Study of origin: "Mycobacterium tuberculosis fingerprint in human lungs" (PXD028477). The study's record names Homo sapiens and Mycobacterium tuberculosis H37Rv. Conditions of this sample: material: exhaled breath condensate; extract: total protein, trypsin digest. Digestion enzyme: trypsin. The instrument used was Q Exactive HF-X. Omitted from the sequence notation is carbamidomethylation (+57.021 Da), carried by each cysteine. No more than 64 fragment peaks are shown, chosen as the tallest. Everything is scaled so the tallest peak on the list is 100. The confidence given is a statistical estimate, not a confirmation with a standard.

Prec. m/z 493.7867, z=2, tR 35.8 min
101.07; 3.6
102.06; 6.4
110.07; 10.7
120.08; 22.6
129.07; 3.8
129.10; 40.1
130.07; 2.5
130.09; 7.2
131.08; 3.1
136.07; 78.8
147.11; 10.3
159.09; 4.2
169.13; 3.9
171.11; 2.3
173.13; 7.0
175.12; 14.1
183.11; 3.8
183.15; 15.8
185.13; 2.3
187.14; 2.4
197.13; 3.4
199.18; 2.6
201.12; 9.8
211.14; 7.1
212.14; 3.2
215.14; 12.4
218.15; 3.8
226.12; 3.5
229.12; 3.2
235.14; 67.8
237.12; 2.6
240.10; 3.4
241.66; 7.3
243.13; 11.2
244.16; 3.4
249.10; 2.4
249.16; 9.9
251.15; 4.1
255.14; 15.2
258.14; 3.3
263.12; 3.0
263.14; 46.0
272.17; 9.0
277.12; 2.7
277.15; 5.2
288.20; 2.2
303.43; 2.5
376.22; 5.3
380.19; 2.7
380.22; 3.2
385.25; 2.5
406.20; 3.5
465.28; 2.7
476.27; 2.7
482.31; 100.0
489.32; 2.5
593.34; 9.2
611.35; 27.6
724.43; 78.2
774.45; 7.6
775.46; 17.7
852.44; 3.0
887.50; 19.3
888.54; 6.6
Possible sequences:
  VYLEPLPR (99%)
PTMs: none
Chemical formula: C47H75N11O12
Theoretical neutral mass: 985.5597 Da
Bonds covered: 7 of 7
Source protein: Alpha-2-macroglobulin (A2M, Q7SIH1)
Protein positions: 459-466
Ion assignments:
101.07; 3.6 "unknown"
102.06; 6.4 "imm(E)"
110.07; 10.7 "unknown"
120.08; 22.6 "unknown"
129.07; 3.8 "unknown"
129.10; 40.1 "unknown"
130.07; 2.5 "unknown"
130.09; 7.2 "unknown"
131.08; 3.1 "unknown"
136.07; 78.8 "imm(Y)"
147.11; 10.3 "unknown"
159.09; 4.2 "unknown"
169.13; 3.9 "unknown"
171.11; 2.3 "unknown"
173.13; 7.0 "unknown"
175.12; 14.1 "y1"
183.11; 3.8 "unknown"
183.15; 15.8 "PL-28 internal"
185.13; 2.3 "unknown"
187.14; 2.4 "unknown"
197.13; 3.4 "unknown"
199.18; 2.6 "unknown"
201.12; 9.8 "unknown"
211.14; 7.1 "PL internal"
212.14; 3.2 "unknown"
215.14; 12.4 "LE-28 internal"
218.15; 3.8 "unknown"
226.12; 3.5 "unknown"
229.12; 3.2 "unknown"
235.14; 67.8 "a2"
237.12; 2.6 "unknown"
240.10; 3.4 "unknown"
241.66; 7.3 "y4^2"
243.13; 11.2 "LE internal"
244.16; 3.4 "unknown"
249.10; 2.4 "unknown"
249.16; 9.9 "YL-28 internal"
251.15; 4.1 "unknown"
255.14; 15.2 "y2-17"
258.14; 3.3 "unknown"
263.12; 3.0 "unknown"
263.14; 46.0 "b2"
272.17; 9.0 "y2"
277.12; 2.7 "unknown"
277.15; 5.2 "YL internal"
288.20; 2.2 "unknown"
303.43; 2.5 "unknown"
376.22; 5.3 "b3"
380.19; 2.7 "unknown"
380.22; 3.2 "unknown"
385.25; 2.5 "y3"
406.20; 3.5 "YLE internal"
465.28; 2.7 "y4-17"
476.27; 2.7 "unknown"
482.31; 100.0 "y4"
489.32; 2.5 "unknown"
593.34; 9.2 "y5-18"
611.35; 27.6 "y5"
724.43; 78.2 "y6"
774.45; 7.6 "unknown"
775.46; 17.7 "unknown"
852.44; 3.0 "unknown"
887.50; 19.3 "y7"
888.54; 6.6 "unknown"